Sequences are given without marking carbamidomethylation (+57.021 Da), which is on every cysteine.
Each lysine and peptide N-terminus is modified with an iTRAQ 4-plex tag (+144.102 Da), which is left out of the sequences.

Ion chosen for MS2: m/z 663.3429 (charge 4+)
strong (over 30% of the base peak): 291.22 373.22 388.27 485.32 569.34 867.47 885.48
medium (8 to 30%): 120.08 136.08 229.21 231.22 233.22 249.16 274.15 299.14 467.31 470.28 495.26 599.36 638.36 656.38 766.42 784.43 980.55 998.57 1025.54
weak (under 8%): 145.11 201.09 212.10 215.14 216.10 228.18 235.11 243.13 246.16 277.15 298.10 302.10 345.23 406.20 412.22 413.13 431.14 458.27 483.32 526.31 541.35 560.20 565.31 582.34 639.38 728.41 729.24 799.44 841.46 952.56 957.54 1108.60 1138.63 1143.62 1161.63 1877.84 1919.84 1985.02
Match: EVPVSQTIYIEADDFAENPPK
Posterior probability: 99%
Error: +0.3 ppm | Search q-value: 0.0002 | Neutral mass: 2649.342 Da
Ion assignments:
y3 485.32
y2 388.27
b7-H2O 867.47
y1 291.22
b4 569.34
b2 373.22
b7 885.48
Y immonium 136.08
IY-CO internal 249.16
b8-H2O 980.55
b3 470.28
F immonium 120.08
b5 656.38
b5-H2O 638.36
b6 784.43
b6-H2O 766.42
y4 599.36
b8 998.57
b1 274.15
y3-H2O 467.31
IY internal 277.15
b9 1161.63
intact tag 145.11
b9-H2O 1143.62
y6 799.44
a4 541.35
EADD internal 431.14
NP internal 212.10
y5 728.41
ADD internal 302.10
TI internal 215.14
IE internal 243.13
y4-NH3 582.34
EA internal 201.09
a1 246.16
a2 345.23
PVSQ internal 412.22
SQ internal 216.10
YIE internal 406.20

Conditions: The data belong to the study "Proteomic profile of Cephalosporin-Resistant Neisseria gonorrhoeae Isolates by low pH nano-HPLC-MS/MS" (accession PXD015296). Sample from Neisseria gonorrhoeae. Cells grown 20 h on GC agar, lysed in urea/SDS with sonication, reduced, alkylated, acetone-precipitated, trypsin-digested, iTRAQ 4plex labelled and pooled; high-pH RP fractionation into 12 fractions; nano-LC C18 on Q Exactive. Conditions of this sample: material: cells; medium: GC agar; time: 20 h growth; extract: whole-cell lysate, tryptic peptides; itraq channels: reference strain ATCC 49226 (114) and three cephalosporin-resistant clinical isolates (115, 116, 117). Proteins were digested with trypsin. Spectra were acquired on Q Exactive.